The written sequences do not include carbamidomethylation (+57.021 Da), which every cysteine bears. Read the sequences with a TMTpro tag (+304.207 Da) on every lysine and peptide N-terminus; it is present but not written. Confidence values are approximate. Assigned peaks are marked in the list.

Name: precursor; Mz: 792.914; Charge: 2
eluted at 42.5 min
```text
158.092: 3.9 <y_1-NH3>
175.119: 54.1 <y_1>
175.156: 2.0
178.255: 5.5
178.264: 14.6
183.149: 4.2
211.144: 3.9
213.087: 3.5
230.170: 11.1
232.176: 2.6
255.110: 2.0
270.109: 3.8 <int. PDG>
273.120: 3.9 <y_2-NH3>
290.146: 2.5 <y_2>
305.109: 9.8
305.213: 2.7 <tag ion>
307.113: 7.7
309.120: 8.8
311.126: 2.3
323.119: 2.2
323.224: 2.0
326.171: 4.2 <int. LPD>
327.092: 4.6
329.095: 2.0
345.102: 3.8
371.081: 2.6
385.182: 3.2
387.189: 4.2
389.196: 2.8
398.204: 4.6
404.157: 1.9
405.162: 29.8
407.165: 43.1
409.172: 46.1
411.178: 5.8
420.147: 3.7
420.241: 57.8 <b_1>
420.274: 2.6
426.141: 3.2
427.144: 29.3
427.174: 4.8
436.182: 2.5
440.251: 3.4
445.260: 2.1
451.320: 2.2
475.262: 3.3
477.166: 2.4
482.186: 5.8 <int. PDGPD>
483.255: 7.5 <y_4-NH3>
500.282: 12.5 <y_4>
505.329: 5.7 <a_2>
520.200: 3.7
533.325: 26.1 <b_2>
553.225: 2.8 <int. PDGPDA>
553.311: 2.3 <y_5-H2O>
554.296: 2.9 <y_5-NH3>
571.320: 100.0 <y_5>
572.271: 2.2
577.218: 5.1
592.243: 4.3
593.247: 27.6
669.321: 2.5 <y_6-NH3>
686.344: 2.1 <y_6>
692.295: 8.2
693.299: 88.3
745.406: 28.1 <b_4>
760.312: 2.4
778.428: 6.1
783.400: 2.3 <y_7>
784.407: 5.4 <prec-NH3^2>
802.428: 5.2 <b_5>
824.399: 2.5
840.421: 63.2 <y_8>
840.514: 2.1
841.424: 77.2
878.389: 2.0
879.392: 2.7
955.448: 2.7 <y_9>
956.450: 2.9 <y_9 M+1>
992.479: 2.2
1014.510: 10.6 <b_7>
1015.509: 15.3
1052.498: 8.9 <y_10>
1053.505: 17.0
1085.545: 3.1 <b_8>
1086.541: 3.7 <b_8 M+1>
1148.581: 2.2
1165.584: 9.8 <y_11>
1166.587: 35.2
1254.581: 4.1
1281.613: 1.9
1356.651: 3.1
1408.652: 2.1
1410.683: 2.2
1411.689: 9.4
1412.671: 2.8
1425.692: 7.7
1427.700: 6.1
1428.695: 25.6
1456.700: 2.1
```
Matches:
* DLPDGPDAPIDR: 99%
Molecular formula: C62[13C]7H110N16[15N]2O24
Calculated mass: 1583.8116 Da
Explained intensity: 40%
Cleavages seen: 10 of 11
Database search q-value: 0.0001
Protein's organism: Mus musculus
Neutral mass: 1583.813 Da
Order taken from the database: P9-I10

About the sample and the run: Taxon: Mus musculus. Sample conditions: material: heart. Proteolysis was carried out with trypsin. Run on Orbitrap Fusion Lumos, fragmented with HCD.